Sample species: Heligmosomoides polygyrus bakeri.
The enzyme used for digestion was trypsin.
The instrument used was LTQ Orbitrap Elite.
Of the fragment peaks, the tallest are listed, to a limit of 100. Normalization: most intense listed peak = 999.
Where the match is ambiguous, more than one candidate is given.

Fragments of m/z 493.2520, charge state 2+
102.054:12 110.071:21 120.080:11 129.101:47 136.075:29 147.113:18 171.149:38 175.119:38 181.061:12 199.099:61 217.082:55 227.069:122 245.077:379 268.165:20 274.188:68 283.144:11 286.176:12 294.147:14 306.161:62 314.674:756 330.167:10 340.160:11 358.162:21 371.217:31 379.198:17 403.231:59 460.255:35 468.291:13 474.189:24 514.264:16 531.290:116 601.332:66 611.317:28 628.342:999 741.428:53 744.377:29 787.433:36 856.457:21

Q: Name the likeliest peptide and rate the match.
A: EDIPQEVR
ID confidence: 0.99

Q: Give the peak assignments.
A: 628.342: y5, 314.674: y5++, 245.077: b2, 227.069: b2-H2O, 531.290: y4, 274.188: y2, 306.161: y5-NH3++, 403.231: y3, 217.082: a2, 741.428: y6, 175.119: y1, 371.217: y6++, 611.317: y5-NH3, 856.457: y7, 358.162: b3, 514.264: y4-NH3, 102.054: a1, 330.167: a3

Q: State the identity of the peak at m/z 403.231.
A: The peak at m/z 403.231 is y3: the last 3 residues (EVR), charge 1+.

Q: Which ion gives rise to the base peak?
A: Ion y5 is the peak at m/z 628.342: the last 5 residues (PQEVR), charge 1+.